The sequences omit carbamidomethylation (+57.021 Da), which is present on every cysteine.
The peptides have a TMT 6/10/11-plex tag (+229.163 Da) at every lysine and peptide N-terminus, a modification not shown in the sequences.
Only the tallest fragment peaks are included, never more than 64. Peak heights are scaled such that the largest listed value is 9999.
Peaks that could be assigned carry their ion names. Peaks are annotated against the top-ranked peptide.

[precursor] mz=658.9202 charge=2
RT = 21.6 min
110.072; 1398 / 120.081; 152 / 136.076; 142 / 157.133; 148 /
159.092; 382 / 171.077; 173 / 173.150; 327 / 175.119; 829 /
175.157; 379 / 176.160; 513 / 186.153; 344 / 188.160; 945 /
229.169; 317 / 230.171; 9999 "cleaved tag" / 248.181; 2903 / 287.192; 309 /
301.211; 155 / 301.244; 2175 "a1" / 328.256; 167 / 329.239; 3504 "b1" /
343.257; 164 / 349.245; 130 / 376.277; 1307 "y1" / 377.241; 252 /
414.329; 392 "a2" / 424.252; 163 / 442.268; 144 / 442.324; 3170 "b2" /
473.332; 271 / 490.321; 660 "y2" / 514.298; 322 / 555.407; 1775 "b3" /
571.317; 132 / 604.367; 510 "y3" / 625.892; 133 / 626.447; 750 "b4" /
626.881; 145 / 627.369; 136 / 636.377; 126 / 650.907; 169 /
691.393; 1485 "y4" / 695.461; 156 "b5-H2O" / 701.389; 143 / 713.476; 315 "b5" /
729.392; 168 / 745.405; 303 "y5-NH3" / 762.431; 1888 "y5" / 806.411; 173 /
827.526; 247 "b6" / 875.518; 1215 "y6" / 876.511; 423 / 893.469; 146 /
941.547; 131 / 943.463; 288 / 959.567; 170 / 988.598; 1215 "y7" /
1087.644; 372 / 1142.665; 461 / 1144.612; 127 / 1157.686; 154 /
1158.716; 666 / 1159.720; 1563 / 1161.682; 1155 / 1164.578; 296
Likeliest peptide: VLIASNNK (confidence 0.99)
Formula: C53[13C]8H107N13[15N]2O16; Monoisotopic mass: 1315.8229 Da; Share of listed intensity explained: 63%; Observed mass: 1315.826 Da

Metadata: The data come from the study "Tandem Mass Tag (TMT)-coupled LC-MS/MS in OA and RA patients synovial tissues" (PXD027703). The sample originates from Homo sapiens. Conditions of this sample: run type: fraction series; material: synovial tissue; mixed groups: rheumatoid arthritis pools and osteoarthritis pools; extract: high pH reversed-phase peptide fraction. Proteolysis was carried out with trypsin. How were the spectra acquired? On Q Exactive, using HCD.